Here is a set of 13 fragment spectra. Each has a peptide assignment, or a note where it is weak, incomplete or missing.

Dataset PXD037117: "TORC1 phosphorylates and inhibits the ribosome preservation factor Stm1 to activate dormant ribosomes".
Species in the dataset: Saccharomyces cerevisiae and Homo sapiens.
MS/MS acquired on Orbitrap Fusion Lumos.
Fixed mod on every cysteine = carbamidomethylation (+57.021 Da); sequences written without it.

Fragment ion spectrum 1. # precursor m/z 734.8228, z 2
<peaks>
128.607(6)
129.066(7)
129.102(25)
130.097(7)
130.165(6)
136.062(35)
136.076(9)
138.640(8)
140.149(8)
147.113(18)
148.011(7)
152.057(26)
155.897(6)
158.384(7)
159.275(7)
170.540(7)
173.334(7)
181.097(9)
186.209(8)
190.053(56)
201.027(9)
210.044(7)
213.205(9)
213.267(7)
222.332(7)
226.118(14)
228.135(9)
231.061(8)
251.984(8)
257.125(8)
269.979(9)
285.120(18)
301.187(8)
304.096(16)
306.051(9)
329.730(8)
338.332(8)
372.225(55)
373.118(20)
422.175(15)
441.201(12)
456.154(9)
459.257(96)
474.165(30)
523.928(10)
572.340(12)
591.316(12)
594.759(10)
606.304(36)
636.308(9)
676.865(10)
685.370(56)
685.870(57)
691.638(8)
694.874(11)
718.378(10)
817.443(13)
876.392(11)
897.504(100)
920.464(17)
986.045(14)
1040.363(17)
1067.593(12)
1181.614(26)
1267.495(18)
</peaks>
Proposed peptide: (ac)-M(ox)NS(ph)TPDLISPQK
Chance of being right: 0.70
Alternatives: (ac)-M(ox)NST(ph)PDLISPQK, 0.30
The peaks do not settle the modification site.
Identified fragments (top candidate): y1-H2O at 129.102; y1 at 147.113; b1 at 190.053; b2 at 304.096; y3 at 372.225; b3-H3PO4 at 373.118; y4 at 459.257; b4-H3PO4 at 474.165; y5 at 572.340; y11-H3PO4++ at 591.316; y8 at 897.504; y11-H3PO4 at 1181.614

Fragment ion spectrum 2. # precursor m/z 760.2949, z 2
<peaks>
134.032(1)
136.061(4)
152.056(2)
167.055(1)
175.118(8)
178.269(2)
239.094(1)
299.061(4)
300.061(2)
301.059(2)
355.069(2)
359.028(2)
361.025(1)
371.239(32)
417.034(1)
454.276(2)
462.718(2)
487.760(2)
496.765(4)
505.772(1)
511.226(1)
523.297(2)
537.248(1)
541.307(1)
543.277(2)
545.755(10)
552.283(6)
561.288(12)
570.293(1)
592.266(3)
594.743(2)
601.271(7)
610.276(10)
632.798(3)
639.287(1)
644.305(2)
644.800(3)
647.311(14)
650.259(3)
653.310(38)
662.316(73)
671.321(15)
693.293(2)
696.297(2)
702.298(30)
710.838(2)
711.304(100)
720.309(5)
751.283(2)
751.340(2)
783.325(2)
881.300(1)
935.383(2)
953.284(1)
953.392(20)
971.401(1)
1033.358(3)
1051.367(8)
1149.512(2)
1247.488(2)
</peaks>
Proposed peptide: SDEPS(ph)REST(ph)PVR
Chance of being right: 0.70
Alternatives: S(ph)DEPSREST(ph)PVR, 0.15; SDEPS(ph)RES(ph)TPVR, 0.10
The peaks do not settle the modification site.
Identified fragments (top candidate): y1 at 175.118; y3 at 371.239; y4-H3PO4 at 454.276; y7++ at 462.718; y5-H3PO4 at 541.307; y9-H3PO4++ at 545.755; y9++ at 594.743; y10-H3PO4++ at 610.276; y5 at 639.287; y10-H2O++ at 650.259; precursor-H3PO4++ at 711.304; precursor-H2O++ at 751.283; b7-H3PO4 at 783.325; b7 at 881.300; b9-H3PO4 at 1051.367; b11-H3PO4 at 1247.488

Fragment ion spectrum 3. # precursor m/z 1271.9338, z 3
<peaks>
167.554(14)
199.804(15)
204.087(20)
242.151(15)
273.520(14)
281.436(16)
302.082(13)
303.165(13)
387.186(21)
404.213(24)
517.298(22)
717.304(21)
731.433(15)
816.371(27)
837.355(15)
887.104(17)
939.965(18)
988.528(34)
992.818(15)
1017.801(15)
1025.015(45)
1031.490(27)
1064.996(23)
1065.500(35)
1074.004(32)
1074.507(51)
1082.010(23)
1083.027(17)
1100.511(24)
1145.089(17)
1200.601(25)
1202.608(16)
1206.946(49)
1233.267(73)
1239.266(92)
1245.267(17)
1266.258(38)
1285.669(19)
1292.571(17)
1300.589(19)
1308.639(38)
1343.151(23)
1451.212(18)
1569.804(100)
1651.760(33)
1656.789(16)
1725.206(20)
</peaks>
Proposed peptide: unassigned

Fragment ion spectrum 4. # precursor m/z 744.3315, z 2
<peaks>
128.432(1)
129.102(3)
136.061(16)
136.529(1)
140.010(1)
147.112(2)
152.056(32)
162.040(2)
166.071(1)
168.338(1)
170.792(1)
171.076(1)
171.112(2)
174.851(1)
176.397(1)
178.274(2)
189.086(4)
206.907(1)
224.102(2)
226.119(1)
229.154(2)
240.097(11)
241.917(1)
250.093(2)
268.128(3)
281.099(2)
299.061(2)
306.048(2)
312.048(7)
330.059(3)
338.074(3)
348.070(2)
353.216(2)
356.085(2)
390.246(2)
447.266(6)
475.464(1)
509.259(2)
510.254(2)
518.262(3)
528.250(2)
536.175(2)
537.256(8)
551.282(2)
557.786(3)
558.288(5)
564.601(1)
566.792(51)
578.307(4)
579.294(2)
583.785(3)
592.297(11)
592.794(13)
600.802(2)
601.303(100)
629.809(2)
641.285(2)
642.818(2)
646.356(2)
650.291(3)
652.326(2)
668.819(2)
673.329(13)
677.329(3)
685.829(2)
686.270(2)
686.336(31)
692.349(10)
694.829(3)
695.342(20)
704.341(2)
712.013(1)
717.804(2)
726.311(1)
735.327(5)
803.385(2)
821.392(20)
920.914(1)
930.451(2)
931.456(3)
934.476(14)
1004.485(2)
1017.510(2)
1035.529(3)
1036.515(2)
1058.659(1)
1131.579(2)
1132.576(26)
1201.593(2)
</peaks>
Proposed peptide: STS(ph)PTLENMGSRK
Chance of being right: 0.99
Modified residues: phosphorylation on S3 | Mass error: -0.2 ppm | Residues whose order the peaks leave open: S1-T2, S11-R12
Identified fragments: y1-H2O at 129.102; y1 at 147.112; b2-H2O at 171.076; b2 at 189.086; b3-H2O at 338.074; b3 at 356.085; y3 at 390.246; y4 at 447.266; y9-H2O++ at 509.259; y9++ at 518.262; b5-H2O at 536.175; y10-H2O++ at 557.786; y10++ at 566.792; y5 at 578.307; y11-H3PO4++ at 601.303; y11-H2O++ at 641.285; y11++ at 650.291; y6 at 692.349; precursor-H3PO4++ at 695.342; precursor-H2O++ at 735.327; y7-H2O at 803.385; y7 at 821.392; y8 at 934.476; y9-H2O at 1017.510; y9 at 1035.529; y9 13C at 1036.515; y10 at 1132.576; y11-H3PO4 at 1201.593

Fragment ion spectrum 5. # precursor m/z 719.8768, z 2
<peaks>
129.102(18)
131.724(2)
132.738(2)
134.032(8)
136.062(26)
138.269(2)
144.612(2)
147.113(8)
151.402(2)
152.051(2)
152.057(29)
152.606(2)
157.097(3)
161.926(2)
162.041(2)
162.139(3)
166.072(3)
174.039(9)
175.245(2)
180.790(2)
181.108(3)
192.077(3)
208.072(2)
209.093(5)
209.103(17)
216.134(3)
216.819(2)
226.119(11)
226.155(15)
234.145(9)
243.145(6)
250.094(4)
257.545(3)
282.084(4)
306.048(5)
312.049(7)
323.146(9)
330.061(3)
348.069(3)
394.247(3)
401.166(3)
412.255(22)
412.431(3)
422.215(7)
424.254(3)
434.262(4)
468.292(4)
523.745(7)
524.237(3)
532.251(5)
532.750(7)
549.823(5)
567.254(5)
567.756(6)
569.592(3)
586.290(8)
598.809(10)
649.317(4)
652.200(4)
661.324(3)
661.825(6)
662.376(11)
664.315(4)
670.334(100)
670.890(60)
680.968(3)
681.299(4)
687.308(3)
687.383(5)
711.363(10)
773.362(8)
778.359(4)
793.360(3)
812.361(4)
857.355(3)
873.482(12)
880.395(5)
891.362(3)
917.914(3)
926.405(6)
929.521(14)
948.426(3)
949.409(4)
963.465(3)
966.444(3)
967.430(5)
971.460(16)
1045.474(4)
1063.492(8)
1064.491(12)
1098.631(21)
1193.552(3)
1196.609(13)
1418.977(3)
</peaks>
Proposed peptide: not identified

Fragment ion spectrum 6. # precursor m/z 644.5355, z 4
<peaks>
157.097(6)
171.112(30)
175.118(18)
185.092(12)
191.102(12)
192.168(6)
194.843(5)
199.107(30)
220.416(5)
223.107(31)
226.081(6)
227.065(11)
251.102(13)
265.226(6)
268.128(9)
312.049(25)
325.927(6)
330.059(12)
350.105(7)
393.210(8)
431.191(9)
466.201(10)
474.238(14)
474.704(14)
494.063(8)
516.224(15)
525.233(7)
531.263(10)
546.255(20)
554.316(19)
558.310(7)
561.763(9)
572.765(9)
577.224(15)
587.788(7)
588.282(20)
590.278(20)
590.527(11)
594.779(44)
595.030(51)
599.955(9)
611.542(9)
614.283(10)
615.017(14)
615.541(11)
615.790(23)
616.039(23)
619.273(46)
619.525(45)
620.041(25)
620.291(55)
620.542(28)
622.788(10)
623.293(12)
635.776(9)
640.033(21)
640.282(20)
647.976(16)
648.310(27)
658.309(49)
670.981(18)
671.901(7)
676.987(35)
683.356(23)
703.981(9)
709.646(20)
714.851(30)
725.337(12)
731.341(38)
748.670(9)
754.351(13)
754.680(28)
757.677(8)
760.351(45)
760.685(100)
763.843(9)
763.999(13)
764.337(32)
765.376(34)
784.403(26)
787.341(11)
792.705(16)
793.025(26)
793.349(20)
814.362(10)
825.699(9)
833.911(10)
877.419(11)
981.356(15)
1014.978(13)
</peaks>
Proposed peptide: TPSYSTSSHTIAS(ph)GGNYTEHNKR
Chance of being right: 0.99
Modified residues: phosphorylation on S13 | Mass error: -0.3 ppm | Residues whose order the peaks leave open: T1-P2, S5-H9, I11-S13, H20-K22
Identified fragments: a2 at 171.112; y1 at 175.118; b2 at 199.107; b3-H2O at 268.128; b4-H2O at 431.191; y7++ at 474.238; b9++ at 474.704; b10-H2O++ at 516.224; b10++ at 525.233; y8++ at 531.263; y4 at 554.316; b11-H2O++ at 572.765; y10++ at 588.282; b6-H2O at 619.273; precursor-H3PO4++++ at 620.041; precursor-H3PO4++++ 13C at 620.291; precursor-H3PO4++++ 13C2 at 620.542; y11-H3PO4++ at 622.788; y11-H3PO4++ 13C at 623.293; precursor-H2O++++ at 640.033; precursor-NH3++++ at 640.282; y12-H3PO4++ at 658.309; y5 at 683.356; y19+++ at 709.646; y13-H3PO4++ at 714.851; y13++ at 763.843; y20+++ at 763.999; y20+++ 13C at 764.337; y14-H3PO4++ at 765.376; y6 at 784.403; y14++ at 814.362; y15-H3PO4++ at 833.911; y16-H3PO4++ at 877.419; y19-H3PO4++ at 1014.978

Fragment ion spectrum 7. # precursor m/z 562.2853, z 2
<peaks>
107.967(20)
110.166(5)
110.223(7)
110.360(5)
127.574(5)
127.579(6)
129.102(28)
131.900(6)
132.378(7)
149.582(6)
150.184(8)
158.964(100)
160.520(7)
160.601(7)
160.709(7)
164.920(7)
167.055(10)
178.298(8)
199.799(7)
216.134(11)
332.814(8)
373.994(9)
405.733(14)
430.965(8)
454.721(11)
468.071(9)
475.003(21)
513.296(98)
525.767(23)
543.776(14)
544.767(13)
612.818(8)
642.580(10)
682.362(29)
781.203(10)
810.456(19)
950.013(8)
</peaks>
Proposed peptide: no confident match

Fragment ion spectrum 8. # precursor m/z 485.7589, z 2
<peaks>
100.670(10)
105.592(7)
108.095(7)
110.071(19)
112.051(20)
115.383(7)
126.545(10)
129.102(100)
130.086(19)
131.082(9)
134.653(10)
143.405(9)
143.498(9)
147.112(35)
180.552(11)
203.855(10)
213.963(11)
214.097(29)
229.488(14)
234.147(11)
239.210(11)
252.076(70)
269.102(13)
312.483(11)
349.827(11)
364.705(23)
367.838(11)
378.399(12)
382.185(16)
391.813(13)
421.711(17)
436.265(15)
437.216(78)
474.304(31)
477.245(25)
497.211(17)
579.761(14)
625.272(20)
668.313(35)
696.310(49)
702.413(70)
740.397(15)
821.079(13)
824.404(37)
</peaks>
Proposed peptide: no confident match

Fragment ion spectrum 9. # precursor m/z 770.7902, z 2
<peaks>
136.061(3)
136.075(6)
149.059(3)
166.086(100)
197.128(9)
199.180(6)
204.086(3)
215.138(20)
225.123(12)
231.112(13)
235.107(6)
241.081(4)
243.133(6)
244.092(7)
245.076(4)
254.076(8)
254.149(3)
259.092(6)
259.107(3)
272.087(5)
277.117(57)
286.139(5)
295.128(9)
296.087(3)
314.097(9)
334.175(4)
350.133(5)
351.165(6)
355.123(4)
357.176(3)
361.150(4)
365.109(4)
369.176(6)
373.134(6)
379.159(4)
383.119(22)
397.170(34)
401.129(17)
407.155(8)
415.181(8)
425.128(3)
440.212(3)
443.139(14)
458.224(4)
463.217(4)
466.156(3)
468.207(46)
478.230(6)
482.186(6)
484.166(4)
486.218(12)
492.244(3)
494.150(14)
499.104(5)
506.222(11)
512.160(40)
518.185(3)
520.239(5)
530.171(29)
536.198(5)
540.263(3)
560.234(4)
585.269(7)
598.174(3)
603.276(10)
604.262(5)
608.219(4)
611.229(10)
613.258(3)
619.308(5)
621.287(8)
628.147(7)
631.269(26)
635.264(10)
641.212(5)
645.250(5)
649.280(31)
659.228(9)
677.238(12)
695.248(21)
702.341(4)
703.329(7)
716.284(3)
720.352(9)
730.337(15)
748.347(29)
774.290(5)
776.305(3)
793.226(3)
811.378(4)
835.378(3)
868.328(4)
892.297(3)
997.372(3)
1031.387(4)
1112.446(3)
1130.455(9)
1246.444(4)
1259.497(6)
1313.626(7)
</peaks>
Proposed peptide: ELGDAYVSS(ph)DEEF
Chance of being right: 0.95
Modified residues: phosphorylation on S9 | Mass error: +0.3 ppm | Residues whose order the peaks leave open: E1-L2, G3-D4, S9-E11
Identified fragments: immonium Y at 136.075; y1 at 166.086; a2 at 215.138; b2-H2O at 225.123; int. AY at 235.107; int. EE-H2O at 241.081; b2 at 243.133; int. GDA at 244.092; int. DE at 245.076; int. EE at 259.092; y2-H2O at 277.117; int. LGD at 286.139; y2 at 295.128; int. AYV at 334.175; int. DAY at 350.133; int. LGDA at 357.176; b4-H2O at 397.170; int. GDAY at 407.155; b4 at 415.181; a5 at 458.224; b5-H2O at 468.207; b5 at 486.218; int. SS(ph)DE at 499.104; y5-H3PO4 at 608.219; a6 at 621.287; b6-H2O at 631.269; b6 at 649.280; y6-H3PO4 at 695.248; a7 at 720.352; b7-H2O at 730.337; b7 at 748.347; y6 at 793.226; b8 at 835.378; y7 at 892.297; b11 at 1246.444

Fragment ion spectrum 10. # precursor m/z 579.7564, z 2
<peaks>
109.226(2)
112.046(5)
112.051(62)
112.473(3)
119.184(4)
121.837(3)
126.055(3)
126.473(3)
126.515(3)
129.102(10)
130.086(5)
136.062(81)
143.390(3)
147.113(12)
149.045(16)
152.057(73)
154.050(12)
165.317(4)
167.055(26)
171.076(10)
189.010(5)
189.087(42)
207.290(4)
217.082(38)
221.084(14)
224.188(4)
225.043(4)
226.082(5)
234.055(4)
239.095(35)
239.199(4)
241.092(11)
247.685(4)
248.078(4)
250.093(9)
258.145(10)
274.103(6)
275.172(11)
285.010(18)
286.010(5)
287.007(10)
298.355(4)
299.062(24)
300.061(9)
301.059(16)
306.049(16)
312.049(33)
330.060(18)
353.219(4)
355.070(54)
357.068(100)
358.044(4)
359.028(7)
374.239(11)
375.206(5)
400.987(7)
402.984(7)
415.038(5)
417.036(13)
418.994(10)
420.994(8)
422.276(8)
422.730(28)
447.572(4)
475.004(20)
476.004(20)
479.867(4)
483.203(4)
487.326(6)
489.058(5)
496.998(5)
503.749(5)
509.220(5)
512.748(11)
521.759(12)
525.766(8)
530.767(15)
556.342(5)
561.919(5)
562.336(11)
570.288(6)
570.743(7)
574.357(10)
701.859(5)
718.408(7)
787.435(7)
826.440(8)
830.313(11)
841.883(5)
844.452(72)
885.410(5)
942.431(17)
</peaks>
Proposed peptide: SEGS(ph)GSSLVQK
Chance of being right: 0.98
Modified residues: phosphorylation on S4 | Mass error: +1.5 ppm | Residues whose order the peaks leave open: S1-E2, G5-S6
Identified fragments: y1-H2O at 129.102; y1-NH3 at 130.086; y1 at 147.113; a2 at 189.087; b2 at 217.082; y2-NH3 at 258.145; b3 at 274.103; y2 at 275.172; y3 at 374.239; y9-H3PO4++ at 422.730; y4 at 487.326; precursor-H3PO4++ at 530.767; y5-H2O at 556.342; y5 at 574.357; y7 at 718.408; y8-H3PO4 at 787.435; y9-H3PO4 at 844.452; y8 at 885.410; y9 at 942.431

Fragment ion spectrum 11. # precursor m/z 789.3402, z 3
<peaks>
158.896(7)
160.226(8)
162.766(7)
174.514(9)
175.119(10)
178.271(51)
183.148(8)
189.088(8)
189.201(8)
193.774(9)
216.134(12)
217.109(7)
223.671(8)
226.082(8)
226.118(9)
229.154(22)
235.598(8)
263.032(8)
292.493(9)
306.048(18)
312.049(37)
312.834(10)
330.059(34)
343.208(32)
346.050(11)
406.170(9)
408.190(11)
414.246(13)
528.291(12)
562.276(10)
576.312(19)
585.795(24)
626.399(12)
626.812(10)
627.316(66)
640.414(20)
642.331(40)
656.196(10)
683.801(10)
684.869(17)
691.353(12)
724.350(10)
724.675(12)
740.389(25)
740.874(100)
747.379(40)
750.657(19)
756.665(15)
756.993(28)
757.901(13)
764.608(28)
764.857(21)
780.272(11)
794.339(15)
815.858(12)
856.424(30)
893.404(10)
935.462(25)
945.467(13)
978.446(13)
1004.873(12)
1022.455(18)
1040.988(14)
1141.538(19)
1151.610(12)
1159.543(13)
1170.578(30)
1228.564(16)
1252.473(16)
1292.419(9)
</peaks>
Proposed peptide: NEQHSPTVESSS(ph)FDVNNAPAR
Chance of being right: 0.45
Alternatives: NEQHSPTVESS(ph)SFDVNNAPAR, 0.40; NEQHSPTVES(ph)SSFDVNNAPAR, 0.10
The peaks do not settle the modification site.
Identified fragments (top candidate): y1 at 175.119; b2-H2O at 226.082; y3 at 343.208; y4 at 414.246; y5 at 528.291; y6 at 642.331; b7 at 794.339; y8 at 856.424; b8 at 893.404; b9 at 1022.455; y11-H3PO4 at 1159.543

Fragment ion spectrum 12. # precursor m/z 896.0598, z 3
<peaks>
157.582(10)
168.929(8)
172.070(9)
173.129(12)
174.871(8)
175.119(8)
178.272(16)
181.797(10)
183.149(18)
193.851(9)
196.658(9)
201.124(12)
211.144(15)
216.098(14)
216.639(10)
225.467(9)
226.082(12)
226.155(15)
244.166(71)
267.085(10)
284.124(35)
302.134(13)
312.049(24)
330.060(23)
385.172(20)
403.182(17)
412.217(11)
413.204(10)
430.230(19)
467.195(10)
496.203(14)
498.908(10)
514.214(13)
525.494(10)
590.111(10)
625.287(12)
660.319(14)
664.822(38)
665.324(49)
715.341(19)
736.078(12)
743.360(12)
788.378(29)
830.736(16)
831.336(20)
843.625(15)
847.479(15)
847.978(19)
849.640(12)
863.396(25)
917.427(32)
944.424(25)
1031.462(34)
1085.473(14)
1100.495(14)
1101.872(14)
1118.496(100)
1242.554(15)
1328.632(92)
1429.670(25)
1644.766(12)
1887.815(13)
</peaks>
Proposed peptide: DSVTETES(ph)ISQTPISNEQTEGEPK
Chance of being right: 0.75
Alternatives: DSVTET(ph)ESISQTPISNEQTEGEPK, 0.15; DSVTETESIS(ph)QTPISNEQTEGEPK, 0.05
The peaks do not settle the modification site.
Identified fragments (top candidate): int. VT-CO at 173.129; int. PI-CO at 183.149; int. VT at 201.124; int. PI at 211.144; int. SQ at 216.098; y2-H2O at 226.155; y2 at 244.166; b3-H2O at 284.124; b3 at 302.134; b4-H2O at 385.172; b4 at 403.182; y4-H2O at 412.217; y4-NH3 at 413.204; y4 at 430.230; b5-H2O at 514.214; y6 at 660.319; y12++ at 664.822; y12++ 13C at 665.324; y13++ at 715.341; y7 at 788.378; b8-H3PO4 at 831.336; precursor-H3PO4+++ at 863.396; y8 at 917.427; b9-H3PO4 at 944.424; y9 at 1031.462; y10 at 1118.496; y22++ at 1242.554; y12 at 1328.632; y13 at 1429.670; y15 at 1644.766

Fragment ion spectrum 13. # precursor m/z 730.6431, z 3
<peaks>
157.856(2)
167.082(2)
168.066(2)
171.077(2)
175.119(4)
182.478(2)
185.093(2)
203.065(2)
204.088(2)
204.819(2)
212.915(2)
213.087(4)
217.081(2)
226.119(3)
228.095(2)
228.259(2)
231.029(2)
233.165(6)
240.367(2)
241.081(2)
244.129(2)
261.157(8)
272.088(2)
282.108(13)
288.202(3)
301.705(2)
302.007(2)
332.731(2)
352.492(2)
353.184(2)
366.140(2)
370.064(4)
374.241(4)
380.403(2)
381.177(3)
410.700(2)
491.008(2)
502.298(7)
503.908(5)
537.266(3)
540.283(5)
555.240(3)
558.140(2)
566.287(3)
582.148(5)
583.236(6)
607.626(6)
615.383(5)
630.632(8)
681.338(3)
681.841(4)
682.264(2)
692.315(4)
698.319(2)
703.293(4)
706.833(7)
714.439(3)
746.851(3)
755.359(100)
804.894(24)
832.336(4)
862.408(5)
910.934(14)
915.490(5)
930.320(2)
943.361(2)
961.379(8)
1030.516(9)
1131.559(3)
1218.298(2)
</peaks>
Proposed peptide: none found